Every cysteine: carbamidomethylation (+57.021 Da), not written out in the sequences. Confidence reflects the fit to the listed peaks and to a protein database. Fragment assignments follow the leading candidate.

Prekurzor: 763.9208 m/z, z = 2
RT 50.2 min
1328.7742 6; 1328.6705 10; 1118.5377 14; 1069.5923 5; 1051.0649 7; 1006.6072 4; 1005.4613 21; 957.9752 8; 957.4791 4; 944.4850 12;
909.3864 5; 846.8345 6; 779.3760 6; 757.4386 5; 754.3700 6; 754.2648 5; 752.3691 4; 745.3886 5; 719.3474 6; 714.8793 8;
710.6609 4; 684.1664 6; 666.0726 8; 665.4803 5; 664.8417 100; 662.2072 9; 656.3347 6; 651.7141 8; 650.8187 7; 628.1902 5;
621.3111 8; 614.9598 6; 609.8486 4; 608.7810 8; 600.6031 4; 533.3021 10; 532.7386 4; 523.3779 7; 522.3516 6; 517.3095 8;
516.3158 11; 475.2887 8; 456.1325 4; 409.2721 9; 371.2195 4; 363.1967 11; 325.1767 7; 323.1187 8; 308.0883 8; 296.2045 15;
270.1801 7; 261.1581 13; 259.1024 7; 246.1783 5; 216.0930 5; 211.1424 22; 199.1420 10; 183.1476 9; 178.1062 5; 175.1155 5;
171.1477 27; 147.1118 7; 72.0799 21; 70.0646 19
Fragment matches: 175.1155: y1, 363.1967: y3, 533.3021: y5, 1005.4613: y9, 1118.5377: y10, 1328.6705: y12, 664.8417: y12^2+, 199.1420: b2, 409.2721: b4, 656.3347: y12-NH3^2+, 171.1477: a2, 183.1476: int(PI-CO), 211.1424: int(PI), 70.0646: imm P, 72.0799: imm V
Sequence: VVPILNENDAVSTR
Estimated confidence: good, 90%
Modified residues: none
Monoisotopic mass: 1525.8100 Da
Mass error: +11.1 ppm
Explained intensity: 47%
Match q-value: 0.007
Order not shown by the fragments: P3-I4, N6-D9, A10-V11, S12-T13

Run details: The sample analysed here came from Morus alba. Conditions of this sample: material: suspension culture cells; extract: total protein, phenol extraction, tryptic digest; time: 24 h. The proteins had been digested by trypsin. Spectra from 6550 iFunnel Q-TOF LC/MS, fragmentation method CID.